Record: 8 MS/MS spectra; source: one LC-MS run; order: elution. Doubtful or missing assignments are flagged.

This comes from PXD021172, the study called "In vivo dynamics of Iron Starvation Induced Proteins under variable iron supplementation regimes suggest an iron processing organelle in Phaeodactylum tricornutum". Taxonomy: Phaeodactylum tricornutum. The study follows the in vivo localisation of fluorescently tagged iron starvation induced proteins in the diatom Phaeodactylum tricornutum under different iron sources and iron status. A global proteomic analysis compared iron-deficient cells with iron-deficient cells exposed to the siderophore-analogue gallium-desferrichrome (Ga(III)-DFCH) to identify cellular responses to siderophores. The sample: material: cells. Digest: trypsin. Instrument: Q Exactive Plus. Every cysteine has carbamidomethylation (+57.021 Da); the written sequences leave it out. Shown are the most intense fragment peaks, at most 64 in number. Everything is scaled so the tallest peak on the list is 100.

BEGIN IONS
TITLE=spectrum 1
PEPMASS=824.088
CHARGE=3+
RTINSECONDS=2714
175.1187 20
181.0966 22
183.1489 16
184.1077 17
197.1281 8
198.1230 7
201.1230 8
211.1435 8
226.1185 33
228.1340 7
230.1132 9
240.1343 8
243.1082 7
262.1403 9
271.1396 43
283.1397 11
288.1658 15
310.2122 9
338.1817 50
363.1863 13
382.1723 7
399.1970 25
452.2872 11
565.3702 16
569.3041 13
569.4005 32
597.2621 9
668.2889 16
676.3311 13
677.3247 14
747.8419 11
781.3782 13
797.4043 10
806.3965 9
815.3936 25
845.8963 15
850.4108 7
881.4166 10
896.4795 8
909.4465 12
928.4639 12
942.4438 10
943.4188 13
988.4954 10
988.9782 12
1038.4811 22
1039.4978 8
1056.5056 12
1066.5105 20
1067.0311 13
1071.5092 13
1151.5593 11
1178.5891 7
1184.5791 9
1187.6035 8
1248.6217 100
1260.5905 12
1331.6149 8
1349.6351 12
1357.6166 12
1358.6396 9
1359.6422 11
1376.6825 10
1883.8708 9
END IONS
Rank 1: LPQGVTLAPVHYQTDATSEVTDK, probability 90%
Formula: C108H172N28O38 | Theoretical neutral mass: 2469.2387 Da | Bond coverage: 10 of 22 | Taxon: Phaeodactylum tricornutum | Observed mass: 2469.242 Da | Residues the ladder does not order: L1-P2, Q3-V5, T6-L7, P9-V10, Y12-Q13, T14-D15, A16-V20, D22-K23
Identified fragments: 1066.51 (y10), 183.15 (a2), 845.90 (y15(2+)), 363.19 (y3), 1357.62 (y12), 747.84 (y13(2+)), 988.50 (y18(2+)), 881.42 (y16(2+)), 262.14 (y2), 211.14 (b2), 850.41 (y8)

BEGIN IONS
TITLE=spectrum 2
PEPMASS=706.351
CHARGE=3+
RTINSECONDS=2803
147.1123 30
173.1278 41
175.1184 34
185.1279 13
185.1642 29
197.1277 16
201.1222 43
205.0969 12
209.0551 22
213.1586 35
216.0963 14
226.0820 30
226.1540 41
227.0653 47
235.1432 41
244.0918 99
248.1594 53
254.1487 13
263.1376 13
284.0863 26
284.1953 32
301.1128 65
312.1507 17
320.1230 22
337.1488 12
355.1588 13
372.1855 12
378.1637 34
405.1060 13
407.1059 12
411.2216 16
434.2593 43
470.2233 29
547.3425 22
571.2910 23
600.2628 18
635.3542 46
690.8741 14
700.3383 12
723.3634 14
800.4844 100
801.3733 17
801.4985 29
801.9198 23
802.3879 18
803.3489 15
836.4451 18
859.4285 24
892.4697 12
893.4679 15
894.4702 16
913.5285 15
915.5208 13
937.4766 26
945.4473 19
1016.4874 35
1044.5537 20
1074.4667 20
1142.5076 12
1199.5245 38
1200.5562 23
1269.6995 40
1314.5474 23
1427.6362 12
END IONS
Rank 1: DQGVDGFEPKEDPGVISVTK, probability 99%
Formula: C92H145N23O34 | Theoretical neutral mass: 2116.0324 Da | Bond coverage: 11 of 19 | Taxon: Phaeodactylum tricornutum | Observed mass: 2116.031 Da | Residues the ladder does not order: D1-Q2, G6-E8, P9-K10, E11-D12, P13-V15, S17-V18
Identified fragments: 800.48 (y8), 244.09 (b2), 301.11 (b3), 248.16 (y2), 227.07 (b2-NH3), 635.35 (y12(2+)), 201.12 (IS internal), 434.26 (y4), 173.13 (IS-CO internal), 226.15 (PK internal), 1269.70 (y12), 213.16 (VI internal), 147.11 (y1), 226.08 (b2-H2O), 185.16 (VI-CO internal), 470.22 (PKED internal), 937.48 (y18(2+)), 284.09 (b3-NH3), 859.43 (y16(2+)), 801.92 (y15(2+)), 547.34 (y5), 320.12 (DGF internal), 1044.55 (y10), 216.10 (a2), 690.87 (y13-H2O(2+)), 254.15 (PGV internal), 205.10 (GF internal), 700.34 (p-H2O(3+))

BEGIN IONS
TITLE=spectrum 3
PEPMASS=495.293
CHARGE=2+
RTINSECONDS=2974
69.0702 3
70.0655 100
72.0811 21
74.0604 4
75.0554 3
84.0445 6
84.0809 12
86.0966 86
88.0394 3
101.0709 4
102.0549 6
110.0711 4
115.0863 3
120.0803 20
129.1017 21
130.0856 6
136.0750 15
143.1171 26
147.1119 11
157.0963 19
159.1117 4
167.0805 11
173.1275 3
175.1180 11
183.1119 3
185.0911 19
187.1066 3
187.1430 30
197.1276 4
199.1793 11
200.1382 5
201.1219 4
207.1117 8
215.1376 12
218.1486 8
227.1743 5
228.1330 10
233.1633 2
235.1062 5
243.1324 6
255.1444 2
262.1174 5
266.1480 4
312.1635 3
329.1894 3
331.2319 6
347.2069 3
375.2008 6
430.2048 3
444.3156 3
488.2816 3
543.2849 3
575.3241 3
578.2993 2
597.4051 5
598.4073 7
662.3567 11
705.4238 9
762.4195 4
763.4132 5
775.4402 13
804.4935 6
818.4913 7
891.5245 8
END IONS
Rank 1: TLISFVGPR, probability 85%
Formula: C46H76N12O12 | Theoretical neutral mass: 988.5706 Da | Bond coverage: 5 of 8 | Taxon: Phaeodactylum tricornutum | Observed mass: 988.571 Da | Residues the ladder does not order: T1-L2, F5-V6, G7-P8
Identified fragments: 70.07 (Imm-P), 86.10 (Imm-L/I), 187.14 (a2), 72.08 (Imm-V), 129.10 (VG-CO internal), 120.08 (Imm-F), 157.10 (VG internal), 775.44 (y7), 215.14 (b2), 175.12 (y1), 199.18 (LI-CO internal), 662.36 (y6), 207.11 (SF-CO internal), 227.17 (LI internal), 235.11 (SF internal), 201.12 (IS internal), 74.06 (a1), 197.13 (b2-H2O), 329.19 (y3), 312.16 (y3-NH3), 575.32 (y5), 183.11 (IS-H2O internal), 173.13 (IS-CO internal), 255.14 (y2-NH3)
Further peaks fit a co-eluting peptide: PSVGGFLLAK (2+, m/z 494.79): 147.11 (y1), 185.09 (b2), 218.15 (y2), 331.23 (y3), 444.32 (y4), 705.42 (y7), 804.49 (y8), 891.52 (y9)

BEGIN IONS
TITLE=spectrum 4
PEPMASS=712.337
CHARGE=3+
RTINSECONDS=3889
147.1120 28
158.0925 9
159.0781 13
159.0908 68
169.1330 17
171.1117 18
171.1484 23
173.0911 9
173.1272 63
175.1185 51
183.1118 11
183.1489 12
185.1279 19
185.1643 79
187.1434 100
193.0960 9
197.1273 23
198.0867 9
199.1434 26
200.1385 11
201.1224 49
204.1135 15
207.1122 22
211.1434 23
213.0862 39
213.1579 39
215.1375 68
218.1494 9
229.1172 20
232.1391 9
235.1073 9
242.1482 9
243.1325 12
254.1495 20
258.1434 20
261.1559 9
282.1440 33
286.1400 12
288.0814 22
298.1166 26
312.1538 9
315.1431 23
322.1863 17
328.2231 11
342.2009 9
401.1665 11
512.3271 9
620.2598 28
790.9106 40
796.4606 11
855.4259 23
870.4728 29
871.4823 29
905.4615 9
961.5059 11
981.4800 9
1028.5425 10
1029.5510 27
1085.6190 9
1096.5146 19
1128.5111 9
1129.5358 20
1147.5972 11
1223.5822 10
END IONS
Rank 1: WQFPDVSFGTDLATEHER, probability 60%
Observed mass: 2133.989 Da
Identified fragments: 159.09 (Imm-W), 175.12 (y1), 298.12 (b2-NH3), 315.14 (b2), 855.43 (y7), 158.09 (y1-NH3), 1128.51 (y10)

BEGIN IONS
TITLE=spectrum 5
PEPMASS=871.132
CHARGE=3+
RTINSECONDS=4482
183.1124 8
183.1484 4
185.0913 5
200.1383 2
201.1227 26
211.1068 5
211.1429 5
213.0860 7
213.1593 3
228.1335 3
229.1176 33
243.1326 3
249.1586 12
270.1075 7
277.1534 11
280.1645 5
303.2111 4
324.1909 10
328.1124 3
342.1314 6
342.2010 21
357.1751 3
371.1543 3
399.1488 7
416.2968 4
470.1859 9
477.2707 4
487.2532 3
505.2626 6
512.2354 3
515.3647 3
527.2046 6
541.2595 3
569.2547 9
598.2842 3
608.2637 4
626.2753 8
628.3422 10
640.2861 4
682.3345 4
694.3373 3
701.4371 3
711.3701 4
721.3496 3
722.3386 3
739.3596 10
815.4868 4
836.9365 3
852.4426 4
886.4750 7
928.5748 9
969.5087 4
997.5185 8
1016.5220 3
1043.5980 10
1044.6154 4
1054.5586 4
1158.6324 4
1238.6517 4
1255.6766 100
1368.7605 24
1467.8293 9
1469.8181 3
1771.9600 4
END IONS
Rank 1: EVLYLGPDEQVIPDDINWVIKR, probability 99%
Formula: C120H187N29O36 | Theoretical neutral mass: 2610.3694 Da | Bond coverage: 15 of 21 | Taxon: Phaeodactylum tricornutum | Observed mass: 2610.374 Da | Residues the ladder does not order: E1-V2, G6-Q10, K21-R22
Identified fragments: 1255.68 (y10), 229.12 (b2), 201.12 (a2), 1368.76 (y11), 342.20 (b3), 249.16 (LY-CO internal), 277.15 (LY internal), 628.34 (y10(2+)), 1043.60 (y8), 324.19 (b3-H2O), 928.57 (y7), 1467.83 (y12), 470.19 (PDEQ internal), 569.25 (PDEQV internal), 997.52 (y17(2+)), 270.11 (GPD internal), 399.15 (GPDE internal), 213.09 (PD internal), 342.13 (PDE internal), 505.26 (b4), 185.09 (PD-CO internal), 211.14 (IP internal), 211.11 (b2-H2O), 815.49 (y6), 183.15 (IP-CO internal), 416.30 (y3), 1158.63 (y9), 1238.65 (y10-NH3), 682.33 (PDEQVI internal), 477.27 (a4), 303.21 (y2), 228.13 (QV internal), 515.36 (y4), 701.44 (y5), 487.25 (b4-H2O), 213.16 (VL internal), 328.11 (PDD internal), 357.18 (EQV internal), 200.14 (y3-NH3(2+))

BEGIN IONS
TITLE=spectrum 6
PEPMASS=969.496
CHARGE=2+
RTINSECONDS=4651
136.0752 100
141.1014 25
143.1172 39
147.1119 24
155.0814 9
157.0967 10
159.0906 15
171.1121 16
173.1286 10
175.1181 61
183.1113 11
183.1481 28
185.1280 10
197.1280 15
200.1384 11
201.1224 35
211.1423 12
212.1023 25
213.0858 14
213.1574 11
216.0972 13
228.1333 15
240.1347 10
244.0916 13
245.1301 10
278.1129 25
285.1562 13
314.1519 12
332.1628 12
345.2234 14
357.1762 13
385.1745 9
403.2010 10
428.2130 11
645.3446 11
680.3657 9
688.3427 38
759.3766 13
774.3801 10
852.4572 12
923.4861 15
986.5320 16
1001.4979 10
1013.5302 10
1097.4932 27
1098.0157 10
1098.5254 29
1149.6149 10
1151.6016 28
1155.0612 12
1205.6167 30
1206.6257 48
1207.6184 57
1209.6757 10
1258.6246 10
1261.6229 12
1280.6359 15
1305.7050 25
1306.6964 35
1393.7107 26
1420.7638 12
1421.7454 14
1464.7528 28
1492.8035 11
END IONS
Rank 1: EASSVALEDLATALQTYR, probability 90%
Formula: C83H136N22O31 | Theoretical neutral mass: 1936.9742 Da | Bond coverage: 8 of 17 | Taxon: Phaeodactylum tricornutum | Observed mass: 1936.977 Da | Residues the ladder does not order: E1-V5, D9-L10, T12-A13, L14-Y17
Identified fragments: 136.08 (Imm-Y), 175.12 (y1), 1464.75 (y13), 1151.60 (y10), 1393.71 (y12), 923.49 (y8), 1280.64 (y11), 852.46 (y7), 1258.62 (b13), 680.37 (y5)

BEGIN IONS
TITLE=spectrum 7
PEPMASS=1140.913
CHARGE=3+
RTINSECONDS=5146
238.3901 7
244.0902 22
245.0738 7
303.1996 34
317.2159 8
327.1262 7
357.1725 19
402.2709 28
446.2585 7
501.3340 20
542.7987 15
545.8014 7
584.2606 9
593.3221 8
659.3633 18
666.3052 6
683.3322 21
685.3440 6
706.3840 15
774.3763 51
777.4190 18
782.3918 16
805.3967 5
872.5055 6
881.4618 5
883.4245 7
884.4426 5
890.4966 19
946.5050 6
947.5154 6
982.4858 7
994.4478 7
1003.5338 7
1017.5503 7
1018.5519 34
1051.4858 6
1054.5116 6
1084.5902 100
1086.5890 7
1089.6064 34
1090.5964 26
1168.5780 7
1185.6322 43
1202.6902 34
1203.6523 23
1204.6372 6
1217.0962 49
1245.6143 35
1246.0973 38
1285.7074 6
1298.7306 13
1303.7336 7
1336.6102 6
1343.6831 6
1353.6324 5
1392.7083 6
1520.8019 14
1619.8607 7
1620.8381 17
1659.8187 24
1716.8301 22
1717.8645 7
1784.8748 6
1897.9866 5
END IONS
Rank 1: DQLIVHALQALTGCVSGDDELTPDNGSIVVVGK, probability 99%
Formula: C146H242N40O52S | Theoretical neutral mass: 3419.7242 Da | Bond coverage: 18 of 32 | Taxon: Phaeodactylum tricornutum | Observed mass: 3419.717 Da | Residues the ladder does not order: D1-Q2, I4-H6, G13-C14, S16-E20, P23-D24, N25-I28, V31-K33
Identified fragments: 1084.59 (y11), 1185.63 (y12), 1018.55 (b9), 303.20 (y3), 1202.69 (b11), 1089.61 (b10), 402.27 (y4), 244.09 (b2), 501.33 (y5), 890.50 (b8), 357.17 (b3), 777.42 (b7), 542.80 (y11(2+)), 706.38 (b6), 1520.80 (b14), 1298.73 (y13), 584.26 (PDNGSI internal), 593.32 (y12(2+)), 245.07 (DE internal), 327.13 (PDN internal), 1303.73 (b12), 1619.86 (b15), 1784.87 (y18-NH3), 872.51 (y9), 1285.71 (b12-H2O)

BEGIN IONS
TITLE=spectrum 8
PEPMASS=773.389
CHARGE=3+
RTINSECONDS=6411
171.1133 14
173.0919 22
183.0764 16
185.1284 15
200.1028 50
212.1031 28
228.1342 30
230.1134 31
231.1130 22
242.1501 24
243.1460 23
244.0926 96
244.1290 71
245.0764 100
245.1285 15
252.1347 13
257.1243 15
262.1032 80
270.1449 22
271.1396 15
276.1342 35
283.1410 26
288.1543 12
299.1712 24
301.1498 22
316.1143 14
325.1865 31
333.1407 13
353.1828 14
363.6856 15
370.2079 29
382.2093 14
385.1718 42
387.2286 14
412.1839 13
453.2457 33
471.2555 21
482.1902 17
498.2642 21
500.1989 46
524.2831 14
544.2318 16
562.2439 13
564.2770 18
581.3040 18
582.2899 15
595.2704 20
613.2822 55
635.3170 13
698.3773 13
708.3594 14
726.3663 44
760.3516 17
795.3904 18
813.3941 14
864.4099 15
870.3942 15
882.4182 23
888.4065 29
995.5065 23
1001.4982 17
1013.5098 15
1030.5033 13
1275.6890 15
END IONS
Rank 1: GAFPTADDLISSLVQAGLQTAQD, probability 90%
Formula: C100H160N26O37 | Theoretical neutral mass: 2317.1438 Da | Bond coverage: 7 of 22 | Taxon: Phaeodactylum tricornutum | Observed mass: 2317.145 Da | Residues the ladder does not order: G1-F3, P4-L9, S11-L13, V14-L18, Q19-T20, Q22-D23
Identified fragments: 245.08 (y2-NH3), 244.09 (y2-H2O), 262.10 (y2), 613.28 (PTADDL internal), 500.20 (PTADD internal), 385.17 (PTAD internal), 276.13 (b3), 370.21 (QAGL internal), 888.41 (b9), 283.14 (QTA-H2O internal), 242.15 (AGL internal), 299.17 (VQA internal), 270.14 (PTA internal), 301.15 (QTA internal), 1001.50 (b10), 544.23 (y5-H2O), 257.12 (QAG internal), 870.39 (b9-H2O), 316.11 (y3-NH3), 1030.50 (y10), 562.24 (y5), 333.14 (y3), 252.13 (PTA-H2O internal), 288.15 (ISS internal)